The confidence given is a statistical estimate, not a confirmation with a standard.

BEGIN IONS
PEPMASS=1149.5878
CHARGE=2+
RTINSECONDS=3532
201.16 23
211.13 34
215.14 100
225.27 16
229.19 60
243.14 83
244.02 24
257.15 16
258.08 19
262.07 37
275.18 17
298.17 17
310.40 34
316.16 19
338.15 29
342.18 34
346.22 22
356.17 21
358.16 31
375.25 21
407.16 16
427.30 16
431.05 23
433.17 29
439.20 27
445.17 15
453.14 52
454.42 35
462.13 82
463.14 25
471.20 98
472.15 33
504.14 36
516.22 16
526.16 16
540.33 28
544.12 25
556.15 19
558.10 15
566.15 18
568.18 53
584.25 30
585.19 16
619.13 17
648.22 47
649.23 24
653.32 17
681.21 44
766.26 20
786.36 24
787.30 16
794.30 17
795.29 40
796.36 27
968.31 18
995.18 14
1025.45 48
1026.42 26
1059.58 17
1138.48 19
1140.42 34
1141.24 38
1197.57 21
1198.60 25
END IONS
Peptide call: PLVEEILQHTLGSDFDASAQK, 0.99
Modified residues: none | Elemental formula: C101H160N26O35 | Mass error: +3.1 ppm | Bonds covered: 16 of 20 | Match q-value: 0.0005
Fragment matches: 211.13 b2 | 257.15 y2-18 | 258.08 y2-17 | 275.18 y2 | 310.40 b3 | 346.22 y3 | 433.17 y4 | 439.20 b4 | 504.14 y5 | 540.33 a5 | 568.18 b5 | 619.13 y6 | 653.32 a6 | 681.21 b6 | 766.26 y7 | 794.30 b7 | 968.31 y9 | 995.18 y18^2 | 1025.45 y10 | 1026.42 y10+i | 1059.58 b9 | 1138.48 y11 | 1140.42 prec-18^2

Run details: Species of origin: Bacillus subtilis subsp. subtilis NCIB 3610 = ATCC 6051 = DSM 10. The sample: strain: NCIB 3610; material: pellicle biofilm cells; time: 32 h. Peptides were generated by digestion with trypsin. The method of fragmentation was HCD. The fragment scans are low resolution (about ±0.5 m/z).